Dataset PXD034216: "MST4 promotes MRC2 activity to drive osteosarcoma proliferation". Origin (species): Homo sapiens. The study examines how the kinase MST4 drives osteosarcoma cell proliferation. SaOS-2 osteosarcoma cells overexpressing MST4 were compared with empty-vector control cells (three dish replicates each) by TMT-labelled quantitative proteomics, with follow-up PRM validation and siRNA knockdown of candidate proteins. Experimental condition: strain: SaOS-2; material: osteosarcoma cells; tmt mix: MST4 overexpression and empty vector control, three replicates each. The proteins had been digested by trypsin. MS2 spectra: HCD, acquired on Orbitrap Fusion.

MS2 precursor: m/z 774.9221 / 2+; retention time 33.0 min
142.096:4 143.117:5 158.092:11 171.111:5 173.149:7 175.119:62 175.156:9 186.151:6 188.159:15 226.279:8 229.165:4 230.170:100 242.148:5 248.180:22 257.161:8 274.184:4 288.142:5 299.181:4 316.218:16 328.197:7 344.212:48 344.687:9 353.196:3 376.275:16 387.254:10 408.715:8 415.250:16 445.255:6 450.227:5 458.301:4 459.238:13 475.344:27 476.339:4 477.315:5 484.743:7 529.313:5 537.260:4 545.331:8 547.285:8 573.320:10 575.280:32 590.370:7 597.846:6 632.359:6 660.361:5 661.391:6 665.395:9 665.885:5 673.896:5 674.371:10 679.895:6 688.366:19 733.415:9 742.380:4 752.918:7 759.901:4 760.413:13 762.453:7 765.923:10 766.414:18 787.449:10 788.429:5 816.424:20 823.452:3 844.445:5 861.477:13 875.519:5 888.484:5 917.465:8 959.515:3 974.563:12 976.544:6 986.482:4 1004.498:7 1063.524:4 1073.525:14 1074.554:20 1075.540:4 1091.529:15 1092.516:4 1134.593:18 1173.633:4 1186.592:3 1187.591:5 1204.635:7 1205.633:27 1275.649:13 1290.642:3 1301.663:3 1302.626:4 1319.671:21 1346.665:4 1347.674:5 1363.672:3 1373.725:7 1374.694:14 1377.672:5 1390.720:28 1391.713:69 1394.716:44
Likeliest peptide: [TMT6plex]-NAC[Carbamidomethyl]LQTSSLAVR (0.99)
Modified residues: a TMT 6/10/11-plex tag on the N-terminus and carbamidomethylation on C3
Formula: C61[13C]4H114N19[15N]O21S
Monoisotopic mass: 1547.8293 Da
Error: +0.2 ppm
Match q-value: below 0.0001
Source protein: SCY1-like protein 2 (SCYL2, Q6P3W7)
Protein positions: 494-505
Organism: Homo sapiens
Measured neutral mass: 1547.830 Da
Order not fixed by the main ion series: none
Peak assignments: 158.092 y1-NH3+, 175.119 y1+, 230.170 tag ion, 257.161 y2-NH3+, 274.184 y2+, 316.218 a1+, 328.197 y3-NH3+, 344.212 b1+, 387.254 a2+, 415.250 b2+, 458.301 y4+, 545.331 y5+, 547.285 a3+, 575.280 b3+, 688.366 b4+, 733.415 y7+, 765.923 precursor-H2O++, 766.414 precursor-NH3++, 788.429 a5+, 816.424 b5+, 844.445 y8-NH3+, 861.477 y8+, 917.465 b6+, 974.563 y9+, 986.482 b7-H2O+, 1004.498 b7+, 1073.525 b8-H2O+, 1091.529 b8+, 1134.593 y10+, 1186.592 b9-H2O+, 1187.591 b9-NH3+, 1204.635 b9+, 1205.633 y11+, 1275.649 b10+